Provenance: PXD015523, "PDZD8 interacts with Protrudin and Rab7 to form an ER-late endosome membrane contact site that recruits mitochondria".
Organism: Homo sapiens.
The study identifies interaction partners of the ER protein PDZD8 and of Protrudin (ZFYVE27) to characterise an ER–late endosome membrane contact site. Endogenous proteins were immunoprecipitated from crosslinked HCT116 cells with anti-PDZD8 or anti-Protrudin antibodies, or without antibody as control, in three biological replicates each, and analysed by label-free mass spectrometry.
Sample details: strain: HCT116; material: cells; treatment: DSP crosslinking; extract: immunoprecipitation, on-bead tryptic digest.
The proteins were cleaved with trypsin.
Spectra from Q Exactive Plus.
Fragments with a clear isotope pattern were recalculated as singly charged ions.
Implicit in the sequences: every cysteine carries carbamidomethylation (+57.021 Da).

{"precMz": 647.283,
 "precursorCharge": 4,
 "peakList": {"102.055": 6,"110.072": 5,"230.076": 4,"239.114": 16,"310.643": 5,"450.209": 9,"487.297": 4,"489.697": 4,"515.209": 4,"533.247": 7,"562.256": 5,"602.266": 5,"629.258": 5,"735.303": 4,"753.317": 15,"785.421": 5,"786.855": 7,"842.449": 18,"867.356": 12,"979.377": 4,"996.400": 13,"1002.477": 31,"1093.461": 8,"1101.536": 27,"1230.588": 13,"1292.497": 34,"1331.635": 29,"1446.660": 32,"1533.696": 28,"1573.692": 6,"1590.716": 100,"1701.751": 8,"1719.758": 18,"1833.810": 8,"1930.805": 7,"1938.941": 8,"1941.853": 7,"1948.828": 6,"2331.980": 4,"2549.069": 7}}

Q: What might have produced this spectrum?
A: HTPNTSDNEGSDTEVCGPNSPSKR
Confidence: 0.99
Other contenders: none close

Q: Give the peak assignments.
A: 102.055 = immonium E | 110.072 = immonium H | 230.076 = int(DN) | 239.114 = b2 | 310.643 = b6-H2O 2+ | 450.209 = b4 | 487.297 = y4 | 489.697 = b9-H2O 2+ | 515.209 = int(PNTSD) | 533.247 = b5-H2O | 735.303 = b7-H2O | 753.317 = b7 | 785.421 = y7 | 786.855 = y15-H2O 2+ | 842.449 = y8 | 867.356 = b8 | 979.377 = b9-NH3 | 996.400 = b9 | 1002.477 = y9 | 1101.536 = y10 | 1230.588 = y11 | 1331.635 = y12 | 1446.660 = y13 | 1533.696 = y14 | 1573.692 = y15-NH3 | 1590.716 = y15 | 1701.751 = y16-H2O | 1719.758 = y16 | 1833.810 = y17 | 1930.805 = y18-H2O | 1948.828 = y18

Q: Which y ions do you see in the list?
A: y4, y7, y8, y9, y10, y11, y12, y13, y14, y15, y16, y17 and y18.

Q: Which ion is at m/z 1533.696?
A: You are looking at y14 at m/z 1533.696, which corresponds to the last 14 residues (SDTEVCGPNSPSKR), charge 1+.

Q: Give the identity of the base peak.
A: It is y15 at m/z 1590.716: the last 15 residues (GSDTEVCGPNSPSKR), charge 1+.

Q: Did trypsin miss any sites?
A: 1 found, after K23.